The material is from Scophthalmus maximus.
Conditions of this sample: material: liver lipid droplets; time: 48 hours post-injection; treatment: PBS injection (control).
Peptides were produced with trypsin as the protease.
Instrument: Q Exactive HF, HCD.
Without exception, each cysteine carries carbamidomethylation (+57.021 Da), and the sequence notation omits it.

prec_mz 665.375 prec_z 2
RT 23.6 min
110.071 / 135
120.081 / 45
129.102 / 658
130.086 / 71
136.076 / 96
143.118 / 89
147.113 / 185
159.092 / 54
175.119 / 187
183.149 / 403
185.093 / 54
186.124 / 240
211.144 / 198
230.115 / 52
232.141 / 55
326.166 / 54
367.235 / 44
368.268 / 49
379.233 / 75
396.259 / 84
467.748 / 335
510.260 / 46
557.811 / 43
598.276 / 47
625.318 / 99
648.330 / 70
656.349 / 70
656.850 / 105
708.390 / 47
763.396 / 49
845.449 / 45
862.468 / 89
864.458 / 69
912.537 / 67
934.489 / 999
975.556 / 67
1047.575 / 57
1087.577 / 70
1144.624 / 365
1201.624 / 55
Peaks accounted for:
147.11 → y1+ +K
510.26 → y4+ +EAY
708.39 → y6+ +VV
934.49 → y8+ +PE
467.75 → y8++
1047.58 → y9+ +I
1144.62 → y10+ +P
186.12 → b2+ +GK
396.26 → b4+ +PI
129.10 → y1-H2O+
130.09 → y1-NH3+
379.23 → b4-NH3+
368.27 → a4+
183.15 → int PI-CO
211.14 → int PI
625.32 → int PEVVEA
136.08 → immonium Y
Proposed peptide: GKPIPEVVEAYK [high, 99%]
Modifications: none | Chemical formula: C62H100N14O18 | Matched intensity: 71% | Precursor neutral mass: 1328.735 Da